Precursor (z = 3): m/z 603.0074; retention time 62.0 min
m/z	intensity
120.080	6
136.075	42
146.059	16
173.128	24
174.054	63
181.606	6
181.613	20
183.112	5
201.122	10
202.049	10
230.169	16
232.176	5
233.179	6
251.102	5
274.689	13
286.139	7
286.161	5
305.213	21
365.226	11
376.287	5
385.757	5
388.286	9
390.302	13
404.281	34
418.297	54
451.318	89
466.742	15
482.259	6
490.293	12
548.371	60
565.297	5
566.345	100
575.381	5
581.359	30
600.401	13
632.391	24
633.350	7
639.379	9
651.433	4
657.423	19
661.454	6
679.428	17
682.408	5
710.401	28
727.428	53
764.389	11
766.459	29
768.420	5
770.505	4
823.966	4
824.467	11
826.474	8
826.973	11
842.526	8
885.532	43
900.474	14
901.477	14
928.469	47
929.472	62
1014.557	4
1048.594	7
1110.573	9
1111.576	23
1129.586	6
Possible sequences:
1. [TMTpro]-LYEW[Dioxidation]ISIDK[TMTpro] [90%]
Modified residues: a TMTpro tag on the N-terminus, dioxidation on W4 and a TMTpro tag on K9
Formula: C72[13C]14H133N13[15N]4O24
Backbone bonds with an ion: 8 of 8
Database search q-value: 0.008
Protein's organism: Homo sapiens
Residues the ladder does not order: none
Fragment assignments:
136.08 → immonium Y
305.21 → tag ion
390.30 → a1+
418.30 → b1+
451.32 → y1+
566.35 → y2+
581.36 → b2+
679.43 → y3+
682.41 → a3+
710.40 → b3+
766.46 → y4+
900.47 → a4+
901.48 → a4+ 13C
928.47 → b4+
1110.57 → b6-H2O+

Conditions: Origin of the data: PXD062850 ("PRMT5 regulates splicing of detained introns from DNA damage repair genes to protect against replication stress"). Species sampled: Homo sapiens. The study asks why Merkel cell carcinoma cells are sensitive to PRMT5 inhibition. Cells were treated with a PRMT5 inhibitor for 4, 8 or 12 days and profiled by multiplexed TMT proteomics, alongside CRISPR screening and transcriptome analysis of detained intron splicing. Conditions of this sample: material: Merkel cell carcinoma cells. Cleavage enzyme: trypsin. Spectra were acquired by HCD fragmentation; the instrument was Orbitrap Eclipse.